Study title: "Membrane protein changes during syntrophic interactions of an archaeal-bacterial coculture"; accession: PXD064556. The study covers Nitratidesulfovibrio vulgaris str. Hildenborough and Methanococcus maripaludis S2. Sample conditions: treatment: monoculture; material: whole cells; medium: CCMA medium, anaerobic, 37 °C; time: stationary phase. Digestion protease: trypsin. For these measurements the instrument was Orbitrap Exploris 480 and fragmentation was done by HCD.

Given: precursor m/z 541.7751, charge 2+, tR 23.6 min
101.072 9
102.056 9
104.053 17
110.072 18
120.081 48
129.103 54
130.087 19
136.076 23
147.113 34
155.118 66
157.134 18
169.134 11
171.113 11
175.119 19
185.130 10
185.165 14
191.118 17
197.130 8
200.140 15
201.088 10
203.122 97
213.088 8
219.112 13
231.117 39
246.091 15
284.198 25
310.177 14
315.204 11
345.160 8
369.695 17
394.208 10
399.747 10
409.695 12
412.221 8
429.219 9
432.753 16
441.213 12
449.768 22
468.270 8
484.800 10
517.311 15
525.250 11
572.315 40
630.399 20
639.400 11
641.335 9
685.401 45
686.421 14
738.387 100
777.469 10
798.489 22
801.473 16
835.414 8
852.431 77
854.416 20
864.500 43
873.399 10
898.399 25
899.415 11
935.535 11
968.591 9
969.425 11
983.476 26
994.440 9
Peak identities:
  147.113 y1
  310.177 y2
  441.213 y3
  641.335 y5
  738.387 y6
  369.695 y6(2+)
  852.431 y7
  983.476 y8
  231.117 b2
  345.160 b3
  129.103 y1-H2O
  130.087 y1-NH3
  203.122 a2
  412.221 int(NPVT)
  429.219 int(PVTM)
  104.053 imm M
  136.076 imm Y
Match: VMNPVTMYK
Assignment confidence: 99%
Mods: none | Formula: C48H79N11O13S2 | Intensity explained: 41% | Bond coverage: 7 of 8 | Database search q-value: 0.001 | Protein's organism: Methanococcus maripaludis | Measured neutral mass: 1081.536 Da | Peptide ends: one end was not made by the enzyme